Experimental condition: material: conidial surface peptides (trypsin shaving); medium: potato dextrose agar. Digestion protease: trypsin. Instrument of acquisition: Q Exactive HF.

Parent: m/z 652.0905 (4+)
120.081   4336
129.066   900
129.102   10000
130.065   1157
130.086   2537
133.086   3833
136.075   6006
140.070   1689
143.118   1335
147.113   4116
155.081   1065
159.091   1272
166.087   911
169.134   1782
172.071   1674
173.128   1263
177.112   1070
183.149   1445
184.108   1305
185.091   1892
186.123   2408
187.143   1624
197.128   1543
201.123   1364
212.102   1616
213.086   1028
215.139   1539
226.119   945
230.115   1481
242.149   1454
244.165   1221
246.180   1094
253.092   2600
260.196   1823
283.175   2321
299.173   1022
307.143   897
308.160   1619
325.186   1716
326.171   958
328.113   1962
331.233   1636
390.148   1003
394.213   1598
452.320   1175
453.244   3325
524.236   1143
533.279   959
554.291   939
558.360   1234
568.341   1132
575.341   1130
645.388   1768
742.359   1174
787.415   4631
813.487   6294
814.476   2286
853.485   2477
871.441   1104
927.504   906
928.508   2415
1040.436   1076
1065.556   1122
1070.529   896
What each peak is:
147.113 → y1
260.196 → y2
331.233 → y3
558.360 → y6
645.388 → y7
813.487 → y9
928.508 → y10
1065.556 → y11
533.279 → y11(2+)
230.115 → b2
129.102 → y1-H2O
130.086 → y1-NH3
212.102 → b2-H2O
213.086 → b2-NH3
325.186 → b3-H2O
326.171 → b3-NH3
453.244 → b4-H2O
242.149 → internal-GIA
283.175 → internal-PGK
299.173 → internal-GGIA
390.148 → internal-HHD
136.075 → imm. Y
Possible sequences:
#1 QTIQPGKSYSEALHHDPASGGIALK | very likely, 90%
Modified residues: none; Monoisotopic mass: 2604.3296 Da; Precursor mass error: +1.3 ppm; Bond coverage: 9 of 24; Source protein: BYS1 domain protein, putative (AFUA_5G01990, Q4WE72); Precursor neutral mass: 2604.333 Da; Stretches of unproven order: Q1-T2, I3-H14, P17-A18, G20-I22